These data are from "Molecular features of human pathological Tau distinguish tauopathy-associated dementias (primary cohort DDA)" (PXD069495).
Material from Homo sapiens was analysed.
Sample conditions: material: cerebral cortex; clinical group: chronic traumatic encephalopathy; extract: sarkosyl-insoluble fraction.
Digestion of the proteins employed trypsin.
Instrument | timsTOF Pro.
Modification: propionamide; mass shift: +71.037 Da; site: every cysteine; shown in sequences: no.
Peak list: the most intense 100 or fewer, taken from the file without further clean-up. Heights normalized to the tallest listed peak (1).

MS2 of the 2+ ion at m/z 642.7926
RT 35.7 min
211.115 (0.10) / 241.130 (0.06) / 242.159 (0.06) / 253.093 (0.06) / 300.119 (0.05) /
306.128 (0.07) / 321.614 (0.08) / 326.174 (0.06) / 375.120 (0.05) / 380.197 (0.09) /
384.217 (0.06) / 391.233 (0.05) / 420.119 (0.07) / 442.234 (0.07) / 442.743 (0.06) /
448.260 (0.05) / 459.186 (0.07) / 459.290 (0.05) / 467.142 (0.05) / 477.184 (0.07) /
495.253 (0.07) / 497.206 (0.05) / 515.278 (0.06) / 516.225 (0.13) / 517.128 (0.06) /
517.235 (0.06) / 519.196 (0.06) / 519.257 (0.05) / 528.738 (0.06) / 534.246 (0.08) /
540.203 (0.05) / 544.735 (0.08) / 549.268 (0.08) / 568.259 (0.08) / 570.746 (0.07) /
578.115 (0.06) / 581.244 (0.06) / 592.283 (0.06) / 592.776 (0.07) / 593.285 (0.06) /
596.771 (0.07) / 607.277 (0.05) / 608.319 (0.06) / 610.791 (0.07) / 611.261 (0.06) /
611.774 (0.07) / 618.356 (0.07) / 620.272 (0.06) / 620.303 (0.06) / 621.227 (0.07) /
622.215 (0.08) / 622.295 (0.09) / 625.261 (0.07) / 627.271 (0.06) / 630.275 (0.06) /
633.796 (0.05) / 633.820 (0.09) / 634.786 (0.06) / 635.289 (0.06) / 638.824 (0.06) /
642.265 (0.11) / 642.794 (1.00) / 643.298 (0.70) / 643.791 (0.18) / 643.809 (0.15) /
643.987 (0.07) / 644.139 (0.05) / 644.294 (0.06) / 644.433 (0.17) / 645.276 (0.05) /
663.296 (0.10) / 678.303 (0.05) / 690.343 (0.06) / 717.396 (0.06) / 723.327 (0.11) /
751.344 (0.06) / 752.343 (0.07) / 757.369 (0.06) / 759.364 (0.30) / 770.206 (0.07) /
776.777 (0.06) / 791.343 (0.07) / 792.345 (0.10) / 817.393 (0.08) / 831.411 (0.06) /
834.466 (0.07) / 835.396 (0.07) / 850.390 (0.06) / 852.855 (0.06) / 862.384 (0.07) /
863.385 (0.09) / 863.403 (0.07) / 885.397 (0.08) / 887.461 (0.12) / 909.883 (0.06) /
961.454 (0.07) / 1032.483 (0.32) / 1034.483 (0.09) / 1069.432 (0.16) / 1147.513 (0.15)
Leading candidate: HDAVAQEGQCR
How sure: confident
PTMs: only the fixed ones
Formula: C50H81N19O19S
Calculated monoisotopic mass: 1283.5677 Da
Precursor error: +2.3 ppm
Intensity explained: 31%
Cleavages seen: 7 of 10
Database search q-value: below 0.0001
From protein: Ubiquitin carboxyl-terminal hydrolase isozyme L1 (UCHL1, P09936)
Taxon: Homo sapiens
Precursor neutral mass: 1283.571 Da
Marked peaks: y4+ = 534.246, y5+ = 663.296, y6+ = 791.343, y7+ = 862.384, y8+ = 961.454, y9+ = 1032.483, y10+ = 1147.513, b2+ = 253.093, b6+ = 622.295, b7+ = 751.344, y5-H2O+ = 645.276, precursor-H2O++ = 633.796, precursor++ = 642.794, precursor++ iso1 = 643.298